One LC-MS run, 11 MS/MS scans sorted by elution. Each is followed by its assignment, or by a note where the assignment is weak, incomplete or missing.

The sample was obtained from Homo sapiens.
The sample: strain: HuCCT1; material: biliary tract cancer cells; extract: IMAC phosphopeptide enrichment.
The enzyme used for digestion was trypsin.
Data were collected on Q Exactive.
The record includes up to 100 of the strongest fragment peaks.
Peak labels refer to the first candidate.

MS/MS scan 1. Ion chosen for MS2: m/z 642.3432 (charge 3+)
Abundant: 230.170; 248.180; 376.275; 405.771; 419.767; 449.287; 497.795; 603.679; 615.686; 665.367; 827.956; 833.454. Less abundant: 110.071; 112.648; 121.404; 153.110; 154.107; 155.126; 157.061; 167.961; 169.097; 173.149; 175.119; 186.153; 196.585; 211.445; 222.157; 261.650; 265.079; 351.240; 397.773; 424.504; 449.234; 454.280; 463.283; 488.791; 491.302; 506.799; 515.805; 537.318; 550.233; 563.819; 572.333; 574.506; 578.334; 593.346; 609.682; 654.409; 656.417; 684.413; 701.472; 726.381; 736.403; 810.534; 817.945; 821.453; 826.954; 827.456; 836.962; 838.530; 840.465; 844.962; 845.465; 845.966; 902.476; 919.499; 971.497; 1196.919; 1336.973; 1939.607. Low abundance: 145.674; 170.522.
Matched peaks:
m/z 376.275: y1
m/z 491.302: y2
m/z 578.334: y3
m/z 665.367: y4
m/z 736.403: y5
m/z 833.454: y6
m/z 701.472: b3
m/z 351.240: b3 2+
m/z 838.530: b4
m/z 419.767: b4 2+
m/z 463.283: b5 2+
m/z 902.476: y7-H3PO4
m/z 454.280: b5-H2O 2+
m/z 497.795: b6-H3PO4 2+
m/z 726.381: b11-H3PO4 2+
m/z 810.534: a4
m/z 609.682: parent-H3PO4 3+
m/z 110.071: immonium H
m/z 230.170: tag ion
Potential peptides:
1. [+229.1629]-K[+229.1629]GGHSS[+79.9663]PASSDK[+229.1629]: 98%

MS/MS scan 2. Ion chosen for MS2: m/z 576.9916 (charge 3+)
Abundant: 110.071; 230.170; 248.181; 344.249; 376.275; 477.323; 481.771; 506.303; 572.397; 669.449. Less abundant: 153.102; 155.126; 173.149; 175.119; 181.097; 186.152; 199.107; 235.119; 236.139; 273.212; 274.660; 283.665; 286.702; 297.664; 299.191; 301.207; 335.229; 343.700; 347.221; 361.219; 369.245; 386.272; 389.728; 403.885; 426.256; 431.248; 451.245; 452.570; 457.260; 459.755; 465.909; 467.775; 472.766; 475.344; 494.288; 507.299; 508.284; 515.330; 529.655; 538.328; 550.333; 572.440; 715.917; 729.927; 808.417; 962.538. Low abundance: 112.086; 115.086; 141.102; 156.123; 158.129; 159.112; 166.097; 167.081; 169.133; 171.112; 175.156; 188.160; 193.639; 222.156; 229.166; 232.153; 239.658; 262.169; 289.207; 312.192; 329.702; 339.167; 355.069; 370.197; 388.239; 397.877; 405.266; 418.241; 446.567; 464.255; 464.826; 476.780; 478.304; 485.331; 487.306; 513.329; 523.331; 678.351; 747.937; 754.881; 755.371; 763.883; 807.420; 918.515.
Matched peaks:
m/z 376.275: y1
m/z 475.344: y2
m/z 572.397: y3
m/z 286.702: y3 2+
m/z 669.449: y4
m/z 335.229: y4 2+
m/z 386.272: b1
m/z 193.639: b1 2+
m/z 523.331: b2
m/z 262.169: b2 2+
m/z 361.219: b4 2+
m/z 389.728: b5 2+
m/z 506.303: b2-NH3
m/z 431.248: b6-H3PO4 2+
m/z 962.538: b7-H3PO4
m/z 481.771: b7-H3PO4 2+
m/z 110.071: immonium H
m/z 112.086: immonium R-NH3
m/z 230.170: tag ion
Potential peptides:
1. [+229.1629]-RHPTGT[+79.9663]TPPVK[+229.1629]: 55%
2. [+229.1629]-RHPTGTT[+79.9663]PPVK[+229.1629]: 45%
Positional isomers that this scan does not fully resolve.

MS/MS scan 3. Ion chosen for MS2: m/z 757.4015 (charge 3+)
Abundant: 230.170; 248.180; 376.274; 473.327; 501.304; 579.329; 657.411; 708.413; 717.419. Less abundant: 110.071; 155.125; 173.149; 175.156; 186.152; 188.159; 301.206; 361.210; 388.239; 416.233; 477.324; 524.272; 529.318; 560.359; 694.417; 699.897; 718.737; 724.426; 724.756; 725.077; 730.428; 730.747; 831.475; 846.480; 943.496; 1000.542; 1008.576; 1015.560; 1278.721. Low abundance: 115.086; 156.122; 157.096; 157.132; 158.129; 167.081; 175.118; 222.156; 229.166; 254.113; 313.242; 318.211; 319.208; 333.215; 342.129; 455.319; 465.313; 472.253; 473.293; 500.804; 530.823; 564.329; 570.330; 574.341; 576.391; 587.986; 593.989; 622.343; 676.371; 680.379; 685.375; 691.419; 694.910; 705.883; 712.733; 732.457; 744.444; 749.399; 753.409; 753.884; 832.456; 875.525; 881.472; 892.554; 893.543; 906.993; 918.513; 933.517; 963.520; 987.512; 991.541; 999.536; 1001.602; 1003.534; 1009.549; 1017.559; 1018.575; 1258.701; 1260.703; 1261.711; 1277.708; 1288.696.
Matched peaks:
m/z 376.274: y1
m/z 473.327: y2
m/z 560.359: y3
m/z 657.411: y4
m/z 744.444: y5
m/z 831.475: y6
m/z 918.513: y7
m/z 1015.560: y8
m/z 416.233: b2
m/z 529.318: b3
m/z 1001.602: b5
m/z 501.304: b5 2+
m/z 455.319: y2-H2O
m/z 579.329: b7-H3PO4 2+
m/z 388.239: a2
m/z 230.170: tag ion
Potential peptides:
1. [+229.1629]-GEIK[+229.1629]DSS[+79.9663]PSSSPSPK[+229.1629]: 85%
2. [+229.1629]-GEIK[+229.1629]DS[+79.9663]SPSSSPSPK[+229.1629]: 15%
Positional isomers that this scan does not fully resolve.

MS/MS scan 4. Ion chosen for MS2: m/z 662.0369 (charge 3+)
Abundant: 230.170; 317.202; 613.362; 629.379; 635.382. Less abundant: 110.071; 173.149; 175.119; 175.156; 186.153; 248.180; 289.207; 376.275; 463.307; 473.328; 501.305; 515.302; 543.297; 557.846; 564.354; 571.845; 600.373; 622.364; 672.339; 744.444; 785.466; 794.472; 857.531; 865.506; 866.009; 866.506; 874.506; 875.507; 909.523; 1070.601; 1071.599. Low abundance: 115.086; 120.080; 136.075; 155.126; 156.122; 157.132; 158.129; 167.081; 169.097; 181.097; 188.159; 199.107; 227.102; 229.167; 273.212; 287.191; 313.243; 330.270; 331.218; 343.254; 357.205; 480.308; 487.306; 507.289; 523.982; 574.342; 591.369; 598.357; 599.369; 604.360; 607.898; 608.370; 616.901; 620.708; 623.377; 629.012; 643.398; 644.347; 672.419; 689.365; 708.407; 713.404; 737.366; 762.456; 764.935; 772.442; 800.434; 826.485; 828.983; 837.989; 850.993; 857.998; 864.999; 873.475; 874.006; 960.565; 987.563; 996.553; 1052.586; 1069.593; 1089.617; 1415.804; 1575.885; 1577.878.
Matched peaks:
m/z 376.275: y1
m/z 463.307: y2
m/z 564.354: y3
m/z 317.202: b1
m/z 543.297: b3
m/z 672.339: b4
m/z 515.302: b5 2+
m/z 571.845: b6 2+
m/z 643.398: y4-H2O
m/z 744.444: y5-H3PO4
m/z 857.531: y6-H3PO4
m/z 607.898: y7-H3PO4 2+
m/z 672.419: y8-H3PO4 2+
m/z 785.466: y10-H3PO4 2+
m/z 613.362: b7-H3PO4 2+
m/z 289.207: a1
m/z 644.347: a4
m/z 629.379: parent-H3PO4 3+
m/z 713.404: internal PEEK[+229.1629]
m/z 826.485: internal PEEK[+229.1629]L
m/z 230.170: tag ion
Potential peptides:
1. [+229.1629]-SPEEK[+229.1629]LT[+79.9663]PTSK[+229.1629]: 99%

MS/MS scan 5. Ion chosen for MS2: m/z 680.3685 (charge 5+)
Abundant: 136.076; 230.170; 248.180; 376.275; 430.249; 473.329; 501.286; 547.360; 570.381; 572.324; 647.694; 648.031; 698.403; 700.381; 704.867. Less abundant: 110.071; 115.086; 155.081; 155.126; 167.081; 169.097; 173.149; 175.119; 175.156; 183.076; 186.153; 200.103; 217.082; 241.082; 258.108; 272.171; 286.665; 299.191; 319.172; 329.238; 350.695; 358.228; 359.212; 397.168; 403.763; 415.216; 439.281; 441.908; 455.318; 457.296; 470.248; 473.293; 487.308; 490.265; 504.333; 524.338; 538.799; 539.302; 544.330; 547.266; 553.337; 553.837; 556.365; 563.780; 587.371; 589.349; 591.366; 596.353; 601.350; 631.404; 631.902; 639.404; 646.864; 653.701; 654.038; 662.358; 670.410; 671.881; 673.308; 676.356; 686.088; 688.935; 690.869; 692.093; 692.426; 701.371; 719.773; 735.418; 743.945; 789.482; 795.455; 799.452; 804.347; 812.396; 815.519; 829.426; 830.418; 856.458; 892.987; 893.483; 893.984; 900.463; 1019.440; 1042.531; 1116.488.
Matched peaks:
m/z 376.275: y1
m/z 473.329: y2
m/z 570.381: y3
m/z 596.353: y6 2+
m/z 359.212: b1
m/z 430.249: b2
m/z 501.286: b3
m/z 572.324: b4
m/z 700.381: b5
m/z 829.426: b6
m/z 900.463: b7
m/z 455.318: y2-H2O
m/z 639.404: y4-H3PO4
m/z 547.360: y6-H3PO4 2+
m/z 631.404: y8-H3PO4 2+
m/z 671.881: y8-NH3 2+
m/z 812.396: b6-NH3
m/z 473.293: a3
m/z 544.330: a4
m/z 200.103: internal AGA
m/z 258.108: internal EAG
m/z 601.350: internal GK[+229.1629]GE
m/z 698.403: internal PGK[+229.1629]GE
m/z 795.455: internal PGK[+229.1629]GEP
m/z 230.170: tag ion
m/z 631.902: y8-H3PO4 2+ isotope
Potential peptides:
1. [+229.1629]-EAAAQEAGADTPGK[+229.1629]GEPPAPK[+229.1629]S[+79.9663]PPK[+229.1629]: 80%
2. [+229.1629]-EAAAQEAGADT[+79.9663]PGK[+229.1629]GEPPAPK[+229.1629]SPPK[+229.1629]: 15%
Positional isomers that this scan does not fully resolve.

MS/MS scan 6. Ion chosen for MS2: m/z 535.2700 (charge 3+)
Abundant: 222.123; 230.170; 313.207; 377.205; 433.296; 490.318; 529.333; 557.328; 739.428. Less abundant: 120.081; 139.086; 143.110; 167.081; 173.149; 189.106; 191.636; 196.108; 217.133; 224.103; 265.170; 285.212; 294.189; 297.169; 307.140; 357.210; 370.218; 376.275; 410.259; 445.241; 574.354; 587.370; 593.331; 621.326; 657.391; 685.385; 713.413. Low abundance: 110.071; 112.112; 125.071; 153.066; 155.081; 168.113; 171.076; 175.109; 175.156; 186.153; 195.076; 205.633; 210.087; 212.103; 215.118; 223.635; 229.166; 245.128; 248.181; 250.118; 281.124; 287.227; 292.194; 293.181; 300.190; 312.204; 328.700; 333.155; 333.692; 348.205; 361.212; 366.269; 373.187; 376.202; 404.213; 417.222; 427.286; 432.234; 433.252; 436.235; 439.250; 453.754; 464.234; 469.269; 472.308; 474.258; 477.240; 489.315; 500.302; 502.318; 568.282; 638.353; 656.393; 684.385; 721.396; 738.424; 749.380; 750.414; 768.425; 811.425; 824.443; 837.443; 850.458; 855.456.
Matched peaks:
m/z 376.275: y1
m/z 433.296: y2
m/z 490.318: y3
m/z 587.370: y4
m/z 294.189: y4 2+
m/z 377.205: b1
m/z 474.258: b2
m/z 621.326: b3
m/z 749.380: b4
m/z 472.308: y3-H2O
m/z 656.393: y5-H3PO4
m/z 328.700: y5-H3PO4 2+
m/z 410.259: b2-CH4SO
m/z 557.328: b3-CH4SO
m/z 685.385: b4-CH4SO
m/z 593.331: a3
m/z 212.103: internal PGG
m/z 373.187: internal PFQ
m/z 120.081: immonium F
m/z 230.170: tag ion
Potential peptides:
1. [+229.1629]-M[+15.9949]PFQTS[+79.9663]PGGK[+229.1629]: 90%
2. [+229.1629]-M[+15.9949]PFQT[+79.9663]SPGGK[+229.1629]: 10%
Positional isomers that this scan does not fully resolve.

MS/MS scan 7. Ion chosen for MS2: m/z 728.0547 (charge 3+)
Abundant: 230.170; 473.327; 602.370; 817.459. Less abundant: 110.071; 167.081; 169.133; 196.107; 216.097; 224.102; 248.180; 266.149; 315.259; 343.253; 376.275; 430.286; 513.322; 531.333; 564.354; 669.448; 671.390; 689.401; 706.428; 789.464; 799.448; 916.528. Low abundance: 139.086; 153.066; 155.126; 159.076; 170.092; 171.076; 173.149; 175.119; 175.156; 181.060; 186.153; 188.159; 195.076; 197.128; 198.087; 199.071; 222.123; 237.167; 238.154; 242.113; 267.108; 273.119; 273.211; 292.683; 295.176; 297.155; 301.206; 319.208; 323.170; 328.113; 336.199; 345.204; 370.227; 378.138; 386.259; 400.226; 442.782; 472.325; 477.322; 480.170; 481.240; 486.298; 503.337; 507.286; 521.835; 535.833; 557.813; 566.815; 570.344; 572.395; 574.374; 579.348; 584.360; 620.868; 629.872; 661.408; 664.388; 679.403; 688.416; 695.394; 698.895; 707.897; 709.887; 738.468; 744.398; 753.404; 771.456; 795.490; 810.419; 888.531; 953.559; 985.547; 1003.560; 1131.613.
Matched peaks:
m/z 376.275: y1
m/z 473.327: y2
m/z 237.167: y2 2+
m/z 572.395: y3
m/z 669.448: y4
m/z 343.253: b1
m/z 430.286: b2
m/z 531.333: b3
m/z 602.370: b4
m/z 689.401: b5
m/z 817.459: b6
m/z 916.528: b7
m/z 1003.560: b8
m/z 1131.613: b9
m/z 738.468: y5-H3PO4
m/z 795.490: y6-H3PO4
m/z 953.559: y8-H3PO4
m/z 513.322: b3-H2O
m/z 584.360: b4-H2O
m/z 671.390: b5-H2O
m/z 799.448: b6-H2O
m/z 985.547: b8-H2O
m/z 315.259: a1
m/z 503.337: a3
m/z 574.374: a4
m/z 661.408: a5
m/z 789.464: a6
m/z 888.531: a7
m/z 695.394: parent-H3PO4 3+
m/z 159.076: internal AS
m/z 169.133: internal PV-CO
m/z 197.128: internal PV
m/z 198.087: internal SQ-H2O
m/z 216.097: internal SQ
m/z 273.119: internal SQG
m/z 230.170: tag ion
Potential peptides:
1. [+229.1629]-ISTASQVSQGTGS[+79.9663]PVPK[+229.1629]: 95%
2. [+229.1629]-ISTASQVSQGT[+79.9663]GSPVPK[+229.1629]: 5%
Positional isomers that this scan does not fully resolve.

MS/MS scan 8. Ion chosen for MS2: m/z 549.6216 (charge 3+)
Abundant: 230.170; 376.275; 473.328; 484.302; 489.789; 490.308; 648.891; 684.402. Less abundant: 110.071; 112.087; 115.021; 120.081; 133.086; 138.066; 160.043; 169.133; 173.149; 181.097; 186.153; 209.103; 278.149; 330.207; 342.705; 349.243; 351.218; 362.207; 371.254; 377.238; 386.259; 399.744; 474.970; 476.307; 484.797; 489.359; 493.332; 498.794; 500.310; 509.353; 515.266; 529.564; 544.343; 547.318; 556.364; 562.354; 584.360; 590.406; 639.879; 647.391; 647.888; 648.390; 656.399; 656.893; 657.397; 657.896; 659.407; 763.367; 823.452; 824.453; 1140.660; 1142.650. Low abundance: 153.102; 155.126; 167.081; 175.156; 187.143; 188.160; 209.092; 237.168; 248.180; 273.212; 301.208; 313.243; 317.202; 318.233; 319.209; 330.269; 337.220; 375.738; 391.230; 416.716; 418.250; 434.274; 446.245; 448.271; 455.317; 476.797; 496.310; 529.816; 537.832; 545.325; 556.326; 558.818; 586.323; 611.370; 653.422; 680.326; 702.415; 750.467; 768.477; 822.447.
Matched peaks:
m/z 376.275: y1
m/z 473.328: y2
m/z 237.168: y2 2+
m/z 377.238: b1
m/z 476.307: b2
m/z 455.317: y2-H2O
m/z 556.364: y3-H3PO4
m/z 653.422: y4-H3PO4
m/z 750.467: y5-H3PO4
m/z 375.738: y5-H3PO4 2+
m/z 545.325: b3-H3PO4
m/z 351.218: b4-H3PO4 2+
m/z 399.744: b5-H3PO4 2+
m/z 448.271: b6-H3PO4 2+
m/z 349.243: a1
m/z 112.087: immonium R-NH3
m/z 120.081: immonium F
m/z 230.170: tag ion
Potential peptides:
1. [+229.1629]-FVS[+79.9663]RPPT[+79.9663]PK[+229.1629]: 99%

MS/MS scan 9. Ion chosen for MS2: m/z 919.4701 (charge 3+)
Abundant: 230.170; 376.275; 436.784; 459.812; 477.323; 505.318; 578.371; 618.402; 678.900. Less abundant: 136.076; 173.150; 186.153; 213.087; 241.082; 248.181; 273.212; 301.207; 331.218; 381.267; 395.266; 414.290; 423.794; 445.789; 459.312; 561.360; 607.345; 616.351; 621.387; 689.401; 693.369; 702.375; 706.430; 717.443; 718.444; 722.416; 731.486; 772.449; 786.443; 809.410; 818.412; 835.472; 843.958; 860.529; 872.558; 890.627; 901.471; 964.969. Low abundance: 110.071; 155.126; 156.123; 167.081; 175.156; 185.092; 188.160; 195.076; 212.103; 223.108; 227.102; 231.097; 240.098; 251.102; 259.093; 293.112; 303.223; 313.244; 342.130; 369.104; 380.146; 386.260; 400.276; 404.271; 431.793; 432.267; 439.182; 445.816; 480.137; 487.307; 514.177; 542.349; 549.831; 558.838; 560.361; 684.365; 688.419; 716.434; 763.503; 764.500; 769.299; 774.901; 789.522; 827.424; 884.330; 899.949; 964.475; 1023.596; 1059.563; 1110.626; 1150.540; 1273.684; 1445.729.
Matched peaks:
m/z 376.275: y1
m/z 505.318: y2
m/z 618.402: y3
m/z 731.486: y4
m/z 860.529: y5
m/z 1023.596: y6
m/z 1110.626: y7
m/z 1273.684: y8
m/z 1445.729: y10
m/z 331.218: b1
m/z 432.267: b2
m/z 789.522: b3
m/z 395.266: b3 2+
m/z 487.307: y2-H2O
m/z 386.260: b3-H2O 2+
m/z 872.558: b4-H3PO4
m/z 436.784: b4-H3PO4 2+
m/z 549.831: b6-H3PO4 2+
m/z 607.345: b7-H3PO4 2+
m/z 693.369: b9-H3PO4 2+
m/z 774.901: b10-H3PO4 2+
m/z 818.412: b11-H3PO4 2+
m/z 899.949: b12-H3PO4 2+
m/z 964.475: b13-H3PO4 2+
m/z 303.223: a1
m/z 404.271: a2
m/z 342.130: internal PED
m/z 380.146: internal SYE
m/z 514.177: internal PEDGD
m/z 136.076: immonium Y
m/z 230.170: tag ion
m/z 964.969: b13-H3PO4 2+ isotope
Potential peptides:
1. [+229.1629]-TTK[+229.1629]T[+79.9663]PEDGDYSYEIIEK[+229.1629]: 99%

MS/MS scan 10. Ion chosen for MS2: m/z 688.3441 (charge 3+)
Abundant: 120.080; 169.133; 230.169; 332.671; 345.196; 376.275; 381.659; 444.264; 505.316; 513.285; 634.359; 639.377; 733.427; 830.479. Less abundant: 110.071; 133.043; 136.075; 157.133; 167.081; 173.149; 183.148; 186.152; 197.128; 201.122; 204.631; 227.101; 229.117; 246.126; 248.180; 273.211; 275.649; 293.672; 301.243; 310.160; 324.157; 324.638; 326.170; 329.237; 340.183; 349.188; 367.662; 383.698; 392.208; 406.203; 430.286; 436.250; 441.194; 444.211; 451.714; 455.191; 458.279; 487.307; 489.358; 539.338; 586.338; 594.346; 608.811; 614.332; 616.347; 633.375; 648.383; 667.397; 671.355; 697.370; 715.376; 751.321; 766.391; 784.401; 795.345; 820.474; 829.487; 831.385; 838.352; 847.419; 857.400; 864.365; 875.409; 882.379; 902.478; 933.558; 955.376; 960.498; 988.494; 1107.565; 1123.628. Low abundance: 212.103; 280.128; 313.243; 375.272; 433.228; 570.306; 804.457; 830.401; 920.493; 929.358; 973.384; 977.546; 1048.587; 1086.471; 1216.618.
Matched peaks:
m/z 376.275: y1
m/z 505.316: y2
m/z 634.359: y3
m/z 733.427: y4
m/z 830.479: y5
m/z 977.546: y6
m/z 329.237: b1
m/z 444.264: b2
m/z 973.384: b6
m/z 1086.471: b7
m/z 487.307: y2-H2O
m/z 616.347: y3-H2O
m/z 513.285: b3-H3PO4
m/z 614.332: b4-H3PO4
m/z 715.376: b5-H3PO4
m/z 795.345: b5-H2O
m/z 875.409: b6-H3PO4
m/z 955.376: b6-H2O
m/z 988.494: b7-H3PO4
m/z 301.243: a1
m/z 326.170: internal PVE
m/z 120.080: immonium F
m/z 133.043: immonium C(cam)
m/z 230.169: tag ion
Potential peptides:
1. [+229.1629]-VDS[+79.9663]TTC[+57.0215]LFPVEEK[+229.1629]: 90%
2. [+229.1629]-VDST[+79.9663]TC[+57.0215]LFPVEEK[+229.1629]: 5%
Positional isomers that this scan does not fully resolve.

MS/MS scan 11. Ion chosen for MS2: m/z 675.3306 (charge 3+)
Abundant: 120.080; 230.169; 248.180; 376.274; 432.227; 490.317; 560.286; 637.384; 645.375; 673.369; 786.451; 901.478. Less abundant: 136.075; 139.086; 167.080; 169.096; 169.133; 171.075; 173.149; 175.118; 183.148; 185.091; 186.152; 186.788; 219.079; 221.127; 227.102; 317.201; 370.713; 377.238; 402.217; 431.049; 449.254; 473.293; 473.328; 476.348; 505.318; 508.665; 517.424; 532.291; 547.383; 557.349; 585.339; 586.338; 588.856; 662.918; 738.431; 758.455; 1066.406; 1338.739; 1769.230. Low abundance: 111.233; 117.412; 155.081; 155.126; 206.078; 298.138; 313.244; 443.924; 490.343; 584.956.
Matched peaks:
m/z 376.274: y1
m/z 490.317: y2
m/z 637.384: y3
m/z 738.431: y4
m/z 317.201: b1
m/z 432.227: b2
m/z 560.286: b3
m/z 673.369: b4
m/z 786.451: b5
m/z 901.478: b6
m/z 473.293: y2-NH3
m/z 532.291: a3
m/z 645.375: a4
m/z 758.455: a5
m/z 120.080: immonium F
m/z 230.169: tag ion
Potential peptides:
1. [+229.1629]-SDQLLDMS[+79.9663]STFNK[+229.1629]: 60%
2. [+229.1629]-SDQLLDMSS[+79.9663]TFNK[+229.1629]: 40%
Positional isomers that this scan does not fully resolve.